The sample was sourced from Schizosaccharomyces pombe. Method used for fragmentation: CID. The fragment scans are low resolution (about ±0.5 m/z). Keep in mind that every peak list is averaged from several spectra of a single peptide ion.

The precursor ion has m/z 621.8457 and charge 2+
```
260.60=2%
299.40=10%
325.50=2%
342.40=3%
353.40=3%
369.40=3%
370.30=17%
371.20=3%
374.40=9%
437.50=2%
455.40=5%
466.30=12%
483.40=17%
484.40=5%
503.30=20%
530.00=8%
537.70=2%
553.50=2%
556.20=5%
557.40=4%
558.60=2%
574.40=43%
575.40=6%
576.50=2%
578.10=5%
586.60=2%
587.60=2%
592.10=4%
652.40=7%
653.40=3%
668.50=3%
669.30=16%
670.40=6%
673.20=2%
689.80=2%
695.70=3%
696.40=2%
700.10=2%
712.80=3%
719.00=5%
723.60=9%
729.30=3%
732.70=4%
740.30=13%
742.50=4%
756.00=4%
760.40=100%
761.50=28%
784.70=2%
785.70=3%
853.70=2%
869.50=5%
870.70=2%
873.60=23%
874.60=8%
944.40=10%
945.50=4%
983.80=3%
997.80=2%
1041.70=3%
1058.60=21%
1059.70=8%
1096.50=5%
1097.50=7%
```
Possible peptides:
  AINALWAENLK	0.99
Calculated monoisotopic mass: 1241.6768 Da; Explained intensity: 79%; Backbone bonds with an ion: 8 of 10; Protein's organism: Schizosaccharomyces pombe; Stretches of unproven order: A1-I2, N9-L10
Fragment annotation: b3 (299.40) | a4 (342.40) | b4 (370.30) | b4 isotope (371.20) | y3 (374.40) | b5-NH3 (466.30) | b5 (483.40) | b5 isotope (484.40) | y4 (503.30) | y5 (574.40) | y5 isotope (575.40) | b6-NH3 (652.40) | b6-NH3 isotope (653.40) | b6 (669.30) | b6 isotope (670.40) | b7-NH3 (723.60) | b7 (740.30) | y6-H2O (742.50) | y6 (760.40) | y6 isotope (761.50) | b8 (869.50) | y7 (873.60) | y7 isotope (874.60) | y8 (944.40) | y8 isotope (945.50) | y9 (1058.60) | y9 isotope (1059.70) | b10 (1096.50)